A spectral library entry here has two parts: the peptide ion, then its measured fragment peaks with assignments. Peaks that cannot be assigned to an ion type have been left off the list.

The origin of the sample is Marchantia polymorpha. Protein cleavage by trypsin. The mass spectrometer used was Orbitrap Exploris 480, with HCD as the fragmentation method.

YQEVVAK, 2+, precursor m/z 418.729
(129.102,12) <y1-H2O>,
(130.086,8) <y1-NH3>,
(136.075,100) <imm(Y)>,
(147.113,13) <y1>,
(171.112,1) <int. VA>,
(200.139,3) <y2-H2O>,
(201.123,4) <y2-NH3>,
(218.150,17) <y2>,
(229.118,6) <int. EV>,
(258.108,4) <int. QE>,
(275.102,3) <b2-NH3>,
(292.129,5) <b2>,
(317.218,11) <y3>,
(328.189,5) <y6-H2O++>,
(339.166,1) <int. QEV-H2O>,
(357.176,5) <int. QEV>,
(416.286,5) <y4>,
(421.171,2) <b3>,
(456.245,1) <int. QEVV>,
(527.321,3) <y5-H2O>,
(545.328,13) <y5>,
(655.377,3) <y6-H2O>,
(656.360,16) <y6-NH3>,
(673.386,8) <y6>
Reliability: very strong

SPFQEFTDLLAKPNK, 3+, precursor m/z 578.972
(120.081,93) <imm(F)>,
(129.102,41) <y1-H2O>,
(147.113,11) <y1>,
(157.097,47) <a2>,
(185.092,30) <b2>,
(200.139,10) <int. AK>,
(212.103,16) <int. PN>,
(217.133,12) <int. PF-CO>,
(230.113,7) <int. QE-CO>,
(245.128,7) <int. PF>,
(249.123,9) <int. FT>,
(258.108,7) <int. QE>,
(261.156,14) <y2>,
(276.134,14) <int. FQ>,
(314.150,7) <b3-H2O>,
(332.160,9) <b3>,
(335.716,8) <y6++>,
(340.197,11) <y3-H2O>,
(341.181,10) <y3-NH3>,
(358.208,100) <y3>,
(373.187,11) <int. PFQ>,
(392.257,7) <y7++>,
(405.176,12) <int. FQE>,
(460.218,10) <b4>,
(486.302,21) <y4>,
(502.226,11) <int. PFQE>,
(557.340,50) <y5>,
(589.261,25) <b5>,
(670.423,42) <y6>,
(693.375,9) <y12-H2O++>,
(693.869,11) <y12-NH3++>,
(736.330,9) <b6>,
(783.506,14) <y7>,
(898.531,15) <y8>,
(952.402,24) <b8>,
(999.582,10) <y9>,
(1146.647,8) <y10>,
(1275.694,7) <y11>
Reliability: very strong

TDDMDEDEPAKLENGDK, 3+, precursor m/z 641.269
(129.102,41) <y1-H2O>,
(130.086,14) <y1-NH3>,
(147.113,23) <y1>,
(189.087,71) <a2>,
(199.071,17) <b2-H2O>,
(217.081,94) <b2>,
(219.079,40) <int. DM-CO>,
(231.061,13) <int. DD>,
(245.076,40) <int. DE>,
(247.074,25) <int. DM>,
(297.192,22) <int. PAK>,
(314.098,19) <b3-H2O>,
(319.160,17) <y3>,
(332.108,72) <b3>,
(360.103,28) <int. DED>,
(362.101,23) <int. DDM>,
(433.203,23) <y4>,
(486.260,34) <y9++>,
(491.144,13) <int. DMDE>,
(541.776,19) <y10-H2O++>,
(562.245,23) <y5>,
(664.309,10) <y12-NH3++>,
(672.815,16) <y12++>,
(675.329,42) <y6>,
(730.330,34) <y13++>,
(795.849,18) <y14++>,
(803.421,19) <y7>,
(853.362,22) <y15++>,
(874.462,17) <y8>,
(910.876,11) <y16++>,
(954.490,18) <y9-NH3>,
(971.513,100) <y9>,
(1100.556,15) <y10>,
(1215.578,15) <y11>
Reliability: very strong

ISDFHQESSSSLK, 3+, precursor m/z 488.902
(120.080,18) <imm(F)>,
(129.102,73) <y1-H2O>,
(130.086,48) <y1-NH3>,
(147.112,100) <y1>,
(173.128,28) <a2>,
(487.191,18) <int. SDFH>,
(501.745,53) <y9++>,
(575.280,39) <y10++>,
(676.308,62) <y12++>,
(737.369,32) <y7>,
(848.401,28) <y8-NH3>,
(865.423,62) <y8>
Reliability: very strong